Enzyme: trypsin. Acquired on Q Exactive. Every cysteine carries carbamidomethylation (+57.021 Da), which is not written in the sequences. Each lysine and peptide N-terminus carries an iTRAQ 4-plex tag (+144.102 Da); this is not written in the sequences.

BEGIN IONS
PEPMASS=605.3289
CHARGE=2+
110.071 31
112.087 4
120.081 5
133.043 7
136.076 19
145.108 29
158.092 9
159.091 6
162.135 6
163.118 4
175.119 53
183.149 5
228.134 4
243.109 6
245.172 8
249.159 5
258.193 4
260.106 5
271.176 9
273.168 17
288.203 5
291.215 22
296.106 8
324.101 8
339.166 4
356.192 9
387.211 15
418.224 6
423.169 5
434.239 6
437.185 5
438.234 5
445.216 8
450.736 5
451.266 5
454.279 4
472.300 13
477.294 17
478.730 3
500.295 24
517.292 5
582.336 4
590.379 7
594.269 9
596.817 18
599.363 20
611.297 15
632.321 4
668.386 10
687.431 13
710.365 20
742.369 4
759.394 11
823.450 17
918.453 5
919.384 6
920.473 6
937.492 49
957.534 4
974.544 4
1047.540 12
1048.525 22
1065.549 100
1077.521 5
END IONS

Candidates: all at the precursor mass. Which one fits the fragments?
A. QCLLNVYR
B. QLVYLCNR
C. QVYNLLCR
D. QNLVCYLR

Candidate D: QNLVCYLR. The counts of b and y ions that match are 3 for A, 3 for B, 3 for C and 12 for D.

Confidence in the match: 99%
Peak labels: imm. R-17 = 112.087, imm. C(cam) = 133.043, imm. Y = 136.076, whole tag = 145.108, y1-17 = 158.092, y1 = 175.119, int NL = 228.134, a1 = 245.172, int VC = 260.106, y2-17 = 271.176, b1 = 273.168, y2 = 288.203, int CY-28 = 296.106, int CY = 324.101, b2 = 387.211, int VCY = 423.169, y3-17 = 434.239, int CYL = 437.185, y3 = 451.266, a3 = 472.300, b3 = 500.295, b4-17 = 582.336, y4-17 = 594.269, p-17(2+) = 596.817, b4 = 599.363, y4 = 611.297, y5 = 710.365, b5-17 = 742.369, b5 = 759.394, y6 = 823.450, y7-17 = 920.473, y7 = 937.492